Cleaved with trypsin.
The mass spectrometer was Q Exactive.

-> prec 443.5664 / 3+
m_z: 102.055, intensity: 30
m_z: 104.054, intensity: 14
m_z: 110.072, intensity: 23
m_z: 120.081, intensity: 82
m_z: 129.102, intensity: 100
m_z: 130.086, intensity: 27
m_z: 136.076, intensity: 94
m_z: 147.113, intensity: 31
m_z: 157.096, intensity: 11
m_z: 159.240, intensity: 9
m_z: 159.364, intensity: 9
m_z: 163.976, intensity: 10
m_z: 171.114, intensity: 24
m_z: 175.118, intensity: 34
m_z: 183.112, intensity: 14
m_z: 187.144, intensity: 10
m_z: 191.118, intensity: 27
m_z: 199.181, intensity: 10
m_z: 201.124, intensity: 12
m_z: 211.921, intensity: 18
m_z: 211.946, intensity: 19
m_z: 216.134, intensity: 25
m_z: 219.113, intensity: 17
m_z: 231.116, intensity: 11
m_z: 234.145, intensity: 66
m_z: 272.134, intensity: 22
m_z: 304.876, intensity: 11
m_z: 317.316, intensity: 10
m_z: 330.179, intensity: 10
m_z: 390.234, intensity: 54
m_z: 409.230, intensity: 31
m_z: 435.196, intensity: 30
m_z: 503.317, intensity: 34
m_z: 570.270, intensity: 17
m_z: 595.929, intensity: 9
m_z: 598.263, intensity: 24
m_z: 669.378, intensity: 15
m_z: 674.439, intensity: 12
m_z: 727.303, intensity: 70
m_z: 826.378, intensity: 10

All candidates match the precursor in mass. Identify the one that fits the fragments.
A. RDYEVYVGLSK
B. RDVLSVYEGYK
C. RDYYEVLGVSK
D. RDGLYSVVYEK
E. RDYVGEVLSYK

Pick C, RDYYEVLGVSK.

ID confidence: confident, 99%
Annotation: y1 = 147.113 | y2 = 234.145 | y4 = 390.234 | y5 = 503.317 | b2 = 272.134 | b3 = 435.196 | b4 = 598.263 | b5 = 727.303 | b6 = 826.378 | y1-H2O = 129.102 | y1-NH3 = 130.086 | y2-H2O = 216.134 | a4 = 570.270 | GV internal = 157.096 | LG internal = 171.114 | immonium E = 102.055 | immonium Y = 136.076